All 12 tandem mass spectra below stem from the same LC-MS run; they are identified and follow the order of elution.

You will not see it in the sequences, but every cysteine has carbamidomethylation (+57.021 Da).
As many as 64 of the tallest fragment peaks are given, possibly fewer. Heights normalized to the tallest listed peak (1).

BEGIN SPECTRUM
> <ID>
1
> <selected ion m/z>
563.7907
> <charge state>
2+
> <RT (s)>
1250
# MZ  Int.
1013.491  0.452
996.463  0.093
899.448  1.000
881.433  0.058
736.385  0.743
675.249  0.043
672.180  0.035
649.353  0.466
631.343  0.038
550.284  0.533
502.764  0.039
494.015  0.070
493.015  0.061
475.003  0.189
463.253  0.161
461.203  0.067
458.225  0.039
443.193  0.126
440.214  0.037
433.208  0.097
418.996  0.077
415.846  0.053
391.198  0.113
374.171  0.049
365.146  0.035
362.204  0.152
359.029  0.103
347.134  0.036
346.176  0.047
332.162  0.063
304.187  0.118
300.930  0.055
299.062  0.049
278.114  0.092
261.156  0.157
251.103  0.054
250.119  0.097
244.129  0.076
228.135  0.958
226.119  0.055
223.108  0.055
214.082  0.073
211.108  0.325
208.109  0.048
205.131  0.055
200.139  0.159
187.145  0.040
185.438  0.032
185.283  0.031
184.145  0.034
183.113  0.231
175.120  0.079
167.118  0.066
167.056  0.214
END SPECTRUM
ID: INYSVSTTNK
Assignment confidence: secure
Formula: C48H79N13O18
Backbone bonds with an ion: 8 of 9
Residues whose order the peaks leave open: N9-K10
Fragment matches: 200.139 is a2+; 211.108 is b2-NH3+; 223.108 is internal-YS-CO; 228.135 is b2+; 244.129 is y2-NH3+; 250.119 is internal-NY-CO; 251.103 is internal-YS; 261.156 is y2+; 278.114 is internal-NY; 347.134 is internal-NYS-H2O; 362.204 is y3+; 365.146 is internal-NYS; 374.171 is b3-NH3+; 391.198 is b3+; 461.203 is b4-NH3+; 463.253 is y4+; 550.284 is y5+; 631.343 is y6-H2O+; 649.353 is y6+; 736.385 is y7+; 881.433 is y8-H2O+; 899.448 is y8+; 996.463 is y9-NH3+; 1013.491 is y9+

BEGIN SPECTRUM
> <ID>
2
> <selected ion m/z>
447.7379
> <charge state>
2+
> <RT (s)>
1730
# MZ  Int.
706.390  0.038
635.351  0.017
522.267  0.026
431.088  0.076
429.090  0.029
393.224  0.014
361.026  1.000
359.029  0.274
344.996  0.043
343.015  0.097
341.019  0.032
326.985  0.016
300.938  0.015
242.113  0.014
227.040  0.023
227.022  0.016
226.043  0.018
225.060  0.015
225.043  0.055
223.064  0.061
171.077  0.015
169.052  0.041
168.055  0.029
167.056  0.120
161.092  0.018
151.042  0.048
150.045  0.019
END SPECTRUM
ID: STALEFAR
Assignment confidence: probable
Formula: C39H63N11O13
Backbone bonds with an ion: 4 of 7
Residues whose order the peaks leave open: S1-T2, F6-R8
Fragment matches: 161.092 is a2+; 171.077 is b2-H2O+; 242.113 is b3-H2O+; 393.224 is y3+; 522.267 is y4+; 635.351 is y5+; 706.390 is y6+

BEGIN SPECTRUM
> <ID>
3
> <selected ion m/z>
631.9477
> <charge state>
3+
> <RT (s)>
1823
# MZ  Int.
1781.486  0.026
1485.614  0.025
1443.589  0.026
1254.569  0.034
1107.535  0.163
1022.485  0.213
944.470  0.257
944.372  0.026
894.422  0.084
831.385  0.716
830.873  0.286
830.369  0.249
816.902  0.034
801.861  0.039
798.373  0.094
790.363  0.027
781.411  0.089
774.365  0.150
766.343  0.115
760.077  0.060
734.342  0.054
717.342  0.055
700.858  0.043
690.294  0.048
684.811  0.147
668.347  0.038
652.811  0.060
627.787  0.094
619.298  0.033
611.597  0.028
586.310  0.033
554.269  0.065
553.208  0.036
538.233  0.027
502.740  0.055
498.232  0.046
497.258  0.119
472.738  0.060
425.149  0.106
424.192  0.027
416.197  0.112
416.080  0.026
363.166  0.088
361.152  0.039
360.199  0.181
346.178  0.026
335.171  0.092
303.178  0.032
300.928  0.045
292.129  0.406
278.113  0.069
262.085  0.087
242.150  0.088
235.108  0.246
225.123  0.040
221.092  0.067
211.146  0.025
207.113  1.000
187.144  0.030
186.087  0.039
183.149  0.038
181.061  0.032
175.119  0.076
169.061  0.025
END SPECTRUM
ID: AYGAYNM(+15.99)YLGGGYHGQR
Assignment confidence: secure
Formula: C84H116N24O25S
Backbone bonds with an ion: 14 of 16
Residues whose order the peaks leave open: A1-Y2, G12-Y13
Fragment matches: 175.119 is y1+; 186.087 is internal-GQ; 207.113 is a2+; 221.092 is internal-YG; 235.108 is b2+; 262.085 is internal-NM(+15.99); 278.113 is internal-YN; 292.129 is b3+; 303.178 is y2+; 335.171 is a4+; 360.199 is y3+; 363.166 is b4+; 416.197 is y8++; 424.192 is internal-M(+15.99)YL; 425.149 is internal-YNM(+15.99); 472.738 is y9++; 497.258 is y4+; 538.233 is internal-NM(+15.99)YL; 554.269 is y10++; 627.787 is y11++; 652.811 is y12-CH4SO++; 684.811 is y12++; 717.342 is y6+; 734.342 is y13-CH4SO++; 766.343 is y13++; 774.365 is y7+; 798.373 is y15-CH4SO++; 801.861 is y14++; 830.369 is y15++; 830.873 is y15++ isotope; 831.385 is y8+; 944.470 is y9+; 1107.535 is y10+; 1254.569 is y11+

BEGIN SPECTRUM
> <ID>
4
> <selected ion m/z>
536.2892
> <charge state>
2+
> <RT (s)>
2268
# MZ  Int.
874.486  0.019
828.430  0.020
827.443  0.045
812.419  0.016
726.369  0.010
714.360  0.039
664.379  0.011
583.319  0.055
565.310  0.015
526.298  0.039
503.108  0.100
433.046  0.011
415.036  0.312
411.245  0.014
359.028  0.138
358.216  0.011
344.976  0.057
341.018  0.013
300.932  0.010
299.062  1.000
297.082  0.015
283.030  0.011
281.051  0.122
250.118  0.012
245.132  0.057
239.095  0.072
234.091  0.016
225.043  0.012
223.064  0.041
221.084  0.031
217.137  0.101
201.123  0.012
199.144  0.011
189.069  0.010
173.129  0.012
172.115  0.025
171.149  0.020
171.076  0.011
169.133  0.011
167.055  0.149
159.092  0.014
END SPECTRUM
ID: MILMGPPGAGK
Assignment confidence: probable
Formula: C47H82N12O12S2
Backbone bonds with an ion: 4 of 10
Residues whose order the peaks leave open: M1-I2, P6-K11
Fragment matches: 217.137 is a2+; 245.132 is b2+; 358.216 is b3+; 526.298 is y6+; 583.319 is y7+; 714.360 is y8+; 827.443 is y9+

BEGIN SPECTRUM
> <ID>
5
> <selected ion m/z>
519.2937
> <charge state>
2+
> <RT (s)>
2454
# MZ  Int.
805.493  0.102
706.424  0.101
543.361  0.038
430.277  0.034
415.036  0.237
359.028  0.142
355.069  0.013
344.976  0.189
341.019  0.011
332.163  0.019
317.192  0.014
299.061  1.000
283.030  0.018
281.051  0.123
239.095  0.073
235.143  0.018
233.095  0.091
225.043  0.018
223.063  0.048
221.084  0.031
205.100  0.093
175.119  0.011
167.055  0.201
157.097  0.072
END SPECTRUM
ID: TMVYIIAAR
Assignment confidence: secure
Formula: C47H80N12O12S
Backbone bonds with an ion: 6 of 8
Residues whose order the peaks leave open: T1-M2
Fragment matches: 175.119 is y1+; 205.100 is a2+; 233.095 is b2+; 317.192 is y3+; 332.163 is b3+; 430.277 is y4+; 543.361 is y5+; 706.424 is y6+; 805.493 is y7+

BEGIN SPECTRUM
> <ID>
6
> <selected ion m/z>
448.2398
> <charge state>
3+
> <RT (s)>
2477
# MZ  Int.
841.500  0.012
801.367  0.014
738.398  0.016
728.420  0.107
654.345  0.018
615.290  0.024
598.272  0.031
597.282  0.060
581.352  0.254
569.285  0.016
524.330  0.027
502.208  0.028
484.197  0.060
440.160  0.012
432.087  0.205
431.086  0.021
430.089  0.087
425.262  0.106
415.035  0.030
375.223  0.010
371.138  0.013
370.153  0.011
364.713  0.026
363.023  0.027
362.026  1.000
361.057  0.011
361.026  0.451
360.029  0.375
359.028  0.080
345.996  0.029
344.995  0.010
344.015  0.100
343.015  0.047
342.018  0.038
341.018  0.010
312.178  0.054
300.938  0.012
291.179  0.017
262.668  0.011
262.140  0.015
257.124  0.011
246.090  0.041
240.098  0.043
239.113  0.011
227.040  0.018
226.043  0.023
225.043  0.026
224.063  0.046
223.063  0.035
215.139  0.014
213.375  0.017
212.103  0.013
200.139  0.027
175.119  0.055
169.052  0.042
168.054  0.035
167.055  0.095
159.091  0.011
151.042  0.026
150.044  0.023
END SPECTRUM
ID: QQMNIFGVIHR
Assignment confidence: secure
Formula: C59H95N19O15S
Backbone bonds with an ion: 8 of 10
Residues whose order the peaks leave open: M3-N4
Fragment matches: 175.119 is y1+; 239.113 is b2-H2O+; 240.098 is b2-NH3+; 257.124 is b2+; 262.668 is y4++; 291.179 is y5++; 312.178 is y2+; 364.713 is y6++; 370.153 is b3-H2O+; 371.138 is b3-NH3+; 425.262 is y3+; 484.197 is b4-H2O+; 502.208 is b4+; 524.330 is y4+; 581.352 is y5+; 597.282 is b5-H2O+; 615.290 is b5+; 728.420 is y6+; 801.367 is b7-H2O+; 841.500 is y7+

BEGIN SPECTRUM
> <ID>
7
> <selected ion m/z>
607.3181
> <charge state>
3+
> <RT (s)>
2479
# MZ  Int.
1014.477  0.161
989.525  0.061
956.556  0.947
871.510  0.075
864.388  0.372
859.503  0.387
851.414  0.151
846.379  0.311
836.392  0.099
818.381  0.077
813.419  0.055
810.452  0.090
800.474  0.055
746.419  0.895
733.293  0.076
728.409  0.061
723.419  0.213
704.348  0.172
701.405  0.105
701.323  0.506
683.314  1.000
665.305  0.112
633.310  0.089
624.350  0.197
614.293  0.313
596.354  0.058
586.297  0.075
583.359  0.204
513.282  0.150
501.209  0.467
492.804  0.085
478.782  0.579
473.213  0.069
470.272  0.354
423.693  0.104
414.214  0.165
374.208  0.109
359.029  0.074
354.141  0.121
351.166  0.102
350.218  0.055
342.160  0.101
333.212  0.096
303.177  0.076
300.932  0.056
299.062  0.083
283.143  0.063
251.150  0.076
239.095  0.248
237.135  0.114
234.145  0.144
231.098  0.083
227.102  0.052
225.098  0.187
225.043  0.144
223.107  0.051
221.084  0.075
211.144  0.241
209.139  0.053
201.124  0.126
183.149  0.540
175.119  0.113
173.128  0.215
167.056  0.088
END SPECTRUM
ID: HSEFISYPIYLHVSK
Assignment confidence: secure
Formula: C87H126N20O23
Backbone bonds with an ion: 12 of 14
Residues whose order the peaks leave open: H1-S2, S14-K15
Fragment matches: 173.128 is internal-IS-CO; 183.149 is internal-PI-CO; 201.124 is internal-IS; 209.139 is internal-HV-CO; 211.144 is internal-PI; 225.098 is b2+; 234.145 is y2+; 237.135 is internal-HV; 251.150 is internal-LH; 333.212 is y3+; 342.160 is b6-H2O++; 350.218 is internal-LHV; 351.166 is b6++; 354.141 is b3+; 374.208 is internal-YPI; 414.214 is internal-YLH; 423.693 is b7-H2O++; 470.272 is y4+; 473.213 is a4+; 478.782 is y8++; 501.209 is b4+; 513.282 is internal-YLHV; 583.359 is y5+; 586.297 is a5+; 614.293 is b5+; 624.350 is internal-PIYLH; 683.314 is b6-H2O+; 701.323 is b6+; 723.419 is internal-PIYLHV; 728.409 is y6-H2O+; 746.419 is y6+; 836.392 is a7+; 846.379 is b7-H2O+; 859.503 is y7+; 864.388 is b7+; 956.556 is y8+

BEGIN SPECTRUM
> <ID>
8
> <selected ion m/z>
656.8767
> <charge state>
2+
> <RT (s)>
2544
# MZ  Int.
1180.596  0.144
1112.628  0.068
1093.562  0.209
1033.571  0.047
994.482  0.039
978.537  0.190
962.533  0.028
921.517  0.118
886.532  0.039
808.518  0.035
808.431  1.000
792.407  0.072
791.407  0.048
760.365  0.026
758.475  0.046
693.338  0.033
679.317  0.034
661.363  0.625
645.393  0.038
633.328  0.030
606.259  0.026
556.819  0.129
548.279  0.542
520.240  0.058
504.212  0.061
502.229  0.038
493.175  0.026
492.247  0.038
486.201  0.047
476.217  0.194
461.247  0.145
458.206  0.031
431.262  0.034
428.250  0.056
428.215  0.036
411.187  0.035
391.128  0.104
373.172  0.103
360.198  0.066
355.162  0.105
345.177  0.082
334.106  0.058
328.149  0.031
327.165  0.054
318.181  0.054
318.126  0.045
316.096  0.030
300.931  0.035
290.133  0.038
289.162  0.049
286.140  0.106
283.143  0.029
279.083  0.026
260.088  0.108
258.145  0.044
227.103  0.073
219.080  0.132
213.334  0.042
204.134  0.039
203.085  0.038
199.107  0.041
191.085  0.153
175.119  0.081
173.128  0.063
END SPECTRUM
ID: VTPEQITINIGK
Assignment confidence: probable
Formula: C58H101N15O19
Backbone bonds with an ion: 6 of 11
Residues whose order the peaks leave open: V1-T2, P3-E4, T7-I8, N9-I10, G11-K12
Fragment matches: 173.128 is a2+; 204.134 is y2+; 431.262 is y4+; 556.819 is y10++; 645.393 is y6+; 758.475 is y7+; 886.532 is y8+; 1112.628 is y10+

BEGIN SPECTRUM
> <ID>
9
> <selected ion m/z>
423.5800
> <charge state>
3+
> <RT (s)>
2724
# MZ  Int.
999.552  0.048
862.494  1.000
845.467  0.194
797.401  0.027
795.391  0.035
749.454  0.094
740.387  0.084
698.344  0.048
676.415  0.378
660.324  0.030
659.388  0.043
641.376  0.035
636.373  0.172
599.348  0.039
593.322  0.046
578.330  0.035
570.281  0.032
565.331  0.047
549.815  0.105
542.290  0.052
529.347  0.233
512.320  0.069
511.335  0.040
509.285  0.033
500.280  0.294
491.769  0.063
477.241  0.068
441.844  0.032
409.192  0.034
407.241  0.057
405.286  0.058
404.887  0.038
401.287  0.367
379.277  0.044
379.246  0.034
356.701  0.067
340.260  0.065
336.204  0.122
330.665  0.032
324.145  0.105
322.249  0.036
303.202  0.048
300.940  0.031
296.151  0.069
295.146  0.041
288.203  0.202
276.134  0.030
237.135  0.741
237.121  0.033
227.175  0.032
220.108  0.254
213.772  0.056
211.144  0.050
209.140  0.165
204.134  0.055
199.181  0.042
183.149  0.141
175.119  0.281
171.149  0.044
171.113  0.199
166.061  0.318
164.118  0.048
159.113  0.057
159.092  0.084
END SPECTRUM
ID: AVVHWFQIIR
Assignment confidence: secure
Formula: C62H93N17O12
Backbone bonds with an ion: 9 of 9
Residues whose order the peaks leave open: none
Fragment matches: 159.092 is imm. W; 171.113 is b2+; 175.119 is y1+; 199.181 is internal-II-CO; 209.140 is internal-VH-CO; 227.175 is internal-II; 237.135 is internal-VH; 276.134 is internal-FQ; 288.203 is y2+; 296.151 is internal-HW-CO; 324.145 is internal-HW; 336.204 is internal-VVH; 379.246 is a4+; 401.287 is y3+; 407.241 is b4+; 491.769 is y7-NH3++; 500.280 is y7++; 511.335 is y4-H2O+; 512.320 is y4-NH3+; 529.347 is y4+; 549.815 is y8++; 570.281 is internal-VHWF; 593.322 is b5+; 599.348 is y9++; 659.388 is y5-NH3+; 676.415 is y5+; 740.387 is b6+; 845.467 is y6-NH3+; 862.494 is y6+; 999.552 is y7+

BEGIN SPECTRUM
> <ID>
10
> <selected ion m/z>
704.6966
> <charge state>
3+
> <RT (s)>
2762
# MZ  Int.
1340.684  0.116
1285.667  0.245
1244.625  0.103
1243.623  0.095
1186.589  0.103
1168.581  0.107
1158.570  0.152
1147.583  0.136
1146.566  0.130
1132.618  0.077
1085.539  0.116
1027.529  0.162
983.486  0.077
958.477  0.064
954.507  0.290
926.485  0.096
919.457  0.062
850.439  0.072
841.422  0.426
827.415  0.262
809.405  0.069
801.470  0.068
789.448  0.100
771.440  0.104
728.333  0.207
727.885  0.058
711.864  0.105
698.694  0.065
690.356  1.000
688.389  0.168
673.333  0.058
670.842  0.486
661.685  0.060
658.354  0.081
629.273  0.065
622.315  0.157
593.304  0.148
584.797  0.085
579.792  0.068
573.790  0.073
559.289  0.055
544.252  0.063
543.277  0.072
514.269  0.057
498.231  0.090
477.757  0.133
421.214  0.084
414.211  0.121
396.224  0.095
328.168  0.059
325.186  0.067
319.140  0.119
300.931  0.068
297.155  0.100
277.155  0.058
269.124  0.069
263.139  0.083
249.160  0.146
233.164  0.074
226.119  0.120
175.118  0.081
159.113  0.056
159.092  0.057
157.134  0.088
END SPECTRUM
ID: ERPDMVLIMTVHPGFGGQK
Assignment confidence: secure
Formula: C93H150N26O26S2
Backbone bonds with an ion: 13 of 18
Residues whose order the peaks leave open: R2-D4, G14-G17
Fragment matches: 269.124 is b2-NH3+; 297.155 is y6++; 319.140 is internal-GFGG; 414.211 is y8++; 421.214 is b7++; 477.757 is b8++; 498.231 is b4+; 514.269 is y10++; 543.277 is b9++; 544.252 is internal-PGFGGQ; 579.792 is y11++; 584.797 is b10-H2O++; 593.304 is y6+; 629.273 is b5+; 661.685 is y18+++; 673.333 is y7-NH3+; 690.356 is y7+; 698.694 is precursor-H2O+++; 711.864 is b12++; 728.333 is b6+; 827.415 is y8+; 841.422 is b7+; 919.457 is b17++; 926.485 is y9+; 954.507 is b8+; 983.486 is b18++; 1027.529 is y10+; 1085.539 is b9+; 1158.570 is y11+; 1168.581 is b10-H2O+; 1186.589 is b10+; 1285.667 is b11+

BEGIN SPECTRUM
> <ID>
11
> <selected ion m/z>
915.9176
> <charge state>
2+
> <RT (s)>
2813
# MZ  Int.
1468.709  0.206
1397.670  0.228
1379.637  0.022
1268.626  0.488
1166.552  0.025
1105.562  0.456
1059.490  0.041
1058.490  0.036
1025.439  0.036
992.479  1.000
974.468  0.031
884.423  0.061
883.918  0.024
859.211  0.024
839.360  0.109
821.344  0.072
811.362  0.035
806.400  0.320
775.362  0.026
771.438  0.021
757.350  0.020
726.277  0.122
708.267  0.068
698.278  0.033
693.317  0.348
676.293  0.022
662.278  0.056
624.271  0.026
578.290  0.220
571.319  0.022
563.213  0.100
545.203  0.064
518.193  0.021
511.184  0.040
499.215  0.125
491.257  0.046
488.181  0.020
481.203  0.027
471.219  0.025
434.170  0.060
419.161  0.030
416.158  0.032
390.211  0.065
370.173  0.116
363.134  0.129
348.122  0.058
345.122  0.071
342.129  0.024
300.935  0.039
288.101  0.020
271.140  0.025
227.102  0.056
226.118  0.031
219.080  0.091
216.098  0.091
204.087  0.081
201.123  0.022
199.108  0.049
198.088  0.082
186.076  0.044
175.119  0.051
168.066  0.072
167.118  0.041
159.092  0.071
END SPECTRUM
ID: GSAM(+15.99)AEYIWIDSTGGTR
Assignment confidence: secure
Formula: C78H119N21O28S
Backbone bonds with an ion: 12 of 16
Residues whose order the peaks leave open: G1-A3, G14-T16
Fragment matches: 159.092 is imm. W; 175.119 is y1+; 198.088 is b3-H2O+; 216.098 is b3+; 219.080 is internal-AM(+15.99); 345.122 is b4-H2O+; 348.122 is internal-M(+15.99)AE; 363.134 is b4+; 370.173 is b5-CH4SO+; 390.211 is y4+; 416.158 is b5-H2O+; 419.161 is internal-AM(+15.99)AE; 434.170 is b5+; 491.257 is y5+; 499.215 is b6-CH4SO+; 511.184 is internal-M(+15.99)AEY; 545.203 is b6-H2O+; 563.213 is b6+; 578.290 is y6+; 662.278 is b7-CH4SO+; 676.293 is y7-NH3+; 693.317 is y7+; 698.278 is a7+; 708.267 is b7-H2O+; 726.277 is b7+; 775.362 is b8-CH4SO+; 806.400 is y8+; 811.362 is a8+; 821.344 is b8-H2O+; 839.360 is b8+; 883.918 is precursor-CH4SO++; 974.468 is y9-H2O+; 992.479 is y9+; 1025.439 is b9+; 1105.562 is y10+; 1268.626 is y11+; 1397.670 is y12+; 1468.709 is y13+

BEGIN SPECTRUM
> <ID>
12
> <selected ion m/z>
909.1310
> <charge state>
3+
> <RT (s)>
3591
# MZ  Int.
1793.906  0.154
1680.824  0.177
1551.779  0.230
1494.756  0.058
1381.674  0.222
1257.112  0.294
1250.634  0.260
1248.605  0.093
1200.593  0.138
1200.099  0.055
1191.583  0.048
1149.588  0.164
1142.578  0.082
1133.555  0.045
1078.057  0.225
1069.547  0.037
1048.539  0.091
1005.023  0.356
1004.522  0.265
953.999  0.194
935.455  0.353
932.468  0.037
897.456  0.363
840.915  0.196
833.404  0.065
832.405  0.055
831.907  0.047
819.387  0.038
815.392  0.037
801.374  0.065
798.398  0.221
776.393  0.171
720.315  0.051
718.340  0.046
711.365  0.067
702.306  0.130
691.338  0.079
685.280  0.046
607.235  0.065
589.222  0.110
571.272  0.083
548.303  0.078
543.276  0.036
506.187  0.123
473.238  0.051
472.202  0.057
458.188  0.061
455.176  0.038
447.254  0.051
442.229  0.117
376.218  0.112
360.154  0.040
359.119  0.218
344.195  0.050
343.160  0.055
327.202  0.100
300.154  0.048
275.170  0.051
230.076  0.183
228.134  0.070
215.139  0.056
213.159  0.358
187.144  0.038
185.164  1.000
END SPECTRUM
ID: VINDEFTIIEGLMTTIHSYTATQK
Assignment confidence: secure
Formula: C121H193N29O40S
Backbone bonds with an ion: 21 of 23
Residues whose order the peaks leave open: V1-I2, Q23-K24
Fragment matches: 185.164 is a2+; 187.144 is internal-TI-CO; 213.159 is b2+; 215.139 is internal-TI; 228.134 is internal-IN; 230.076 is internal-ND; 275.170 is y2+; 300.154 is internal-IEG; 327.202 is b3+; 343.160 is internal-IND; 359.119 is internal-NDE; 376.218 is y3+; 442.229 is b4+; 447.254 is y4+; 472.202 is internal-INDE; 506.187 is internal-NDEF; 543.276 is a5+; 548.303 is y5+; 571.272 is b5+; 691.338 is y12++; 711.365 is y6+; 718.340 is b6+; 776.393 is y14++; 798.398 is y7+; 801.374 is b7-H2O+; 819.387 is b7+; 831.907 is y15-H2O++; 832.405 is y15-NH3++; 840.915 is y15++; 897.456 is y16++; 932.468 is b8+; 935.455 is y8+; 953.999 is y17++; 1004.522 is y18++; 1005.023 is y18++ isotope; 1048.539 is y9+; 1069.547 is y19-NH3++; 1078.057 is y19++; 1142.578 is y20++; 1149.588 is y10+; 1191.583 is y21-NH3++; 1200.099 is y21++; 1200.593 is y21++ isotope; 1248.605 is y22-NH3++; 1250.634 is y11+; 1257.112 is y22++; 1381.674 is y12+; 1494.756 is y13+; 1551.779 is y14+; 1680.824 is y15+; 1793.906 is y16+

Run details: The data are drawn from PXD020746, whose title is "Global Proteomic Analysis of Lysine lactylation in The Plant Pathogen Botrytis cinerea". Recorded for this sample: organism: Botrytis cinerea; strain: B05.10; material: mycelium; genotype: wild type; medium: YEPD; extract: anti-lactyllysine enriched tryptic peptides. The enzyme used for digestion was trypsin. Recorded with HCD fragmentation (instrument: Q Exactive HF).